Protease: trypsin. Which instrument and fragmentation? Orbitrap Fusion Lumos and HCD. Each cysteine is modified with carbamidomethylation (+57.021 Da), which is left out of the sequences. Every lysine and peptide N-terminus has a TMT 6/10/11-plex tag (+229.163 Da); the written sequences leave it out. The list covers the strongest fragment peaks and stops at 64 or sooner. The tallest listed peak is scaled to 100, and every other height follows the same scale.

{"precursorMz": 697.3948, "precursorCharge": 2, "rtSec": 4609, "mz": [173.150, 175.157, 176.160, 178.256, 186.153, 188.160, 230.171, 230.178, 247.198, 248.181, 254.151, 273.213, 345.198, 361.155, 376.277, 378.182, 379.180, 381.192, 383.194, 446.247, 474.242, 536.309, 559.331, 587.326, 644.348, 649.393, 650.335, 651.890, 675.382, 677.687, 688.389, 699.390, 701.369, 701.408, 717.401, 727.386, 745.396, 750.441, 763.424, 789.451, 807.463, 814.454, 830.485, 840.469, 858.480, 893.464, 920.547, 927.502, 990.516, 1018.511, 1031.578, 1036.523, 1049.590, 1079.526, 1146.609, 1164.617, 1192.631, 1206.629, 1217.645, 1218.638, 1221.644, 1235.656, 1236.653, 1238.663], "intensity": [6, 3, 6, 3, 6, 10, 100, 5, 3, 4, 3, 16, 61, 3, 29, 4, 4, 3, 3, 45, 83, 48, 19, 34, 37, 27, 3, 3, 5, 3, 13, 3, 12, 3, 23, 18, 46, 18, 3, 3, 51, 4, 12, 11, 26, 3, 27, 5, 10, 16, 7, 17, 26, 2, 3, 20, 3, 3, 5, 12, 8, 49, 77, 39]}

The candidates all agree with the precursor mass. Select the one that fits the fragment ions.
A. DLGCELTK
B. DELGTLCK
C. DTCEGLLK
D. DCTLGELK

Choose B, DELGTLCK. Looking at matched b and y ions, we get 4 for A, 14 for B, 5 for C and 4 for D.

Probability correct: 99%
Fragment ions: 376.277 (y1+), 536.309 (y2+), 649.393 (y3+), 750.441 (y4+), 807.463 (y5+), 920.547 (y6+), 1049.590 (y7+), 345.198 (b1+), 474.242 (b2+), 587.326 (b3+), 644.348 (b4+), 745.396 (b5+), 858.480 (b6+), 1018.511 (b7+), 789.451 (y5-H2O+), 1031.578 (y7-H2O+), 727.386 (b5-H2O+), 840.469 (b6-H2O+), 446.247 (a2+), 559.331 (a3+), 717.401 (a5+), 830.485 (a6+), 990.516 (a7+), 688.389 (precursor-H2O++), 230.171 (tag ion)